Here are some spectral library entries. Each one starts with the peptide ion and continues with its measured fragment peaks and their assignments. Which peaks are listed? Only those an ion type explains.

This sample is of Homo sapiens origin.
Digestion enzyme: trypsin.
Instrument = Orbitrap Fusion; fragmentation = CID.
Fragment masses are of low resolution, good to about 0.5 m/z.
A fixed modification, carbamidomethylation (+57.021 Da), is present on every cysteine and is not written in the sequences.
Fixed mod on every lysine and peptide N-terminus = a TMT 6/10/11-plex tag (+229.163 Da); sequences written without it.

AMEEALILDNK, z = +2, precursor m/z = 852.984
376.3 ... 838 y1 | 490.3 ... 999 y2 | 491.2 ... 444 y2 iso1 | 718.3 ... 625 y4
761.3 ... 525 b5 | 831.4 ... 773 y5 | 832.4 ... 457 y5 iso1 | 874.4 ... 414 b6
1215.7 ... 380 b9
Confidence in the match: 0.99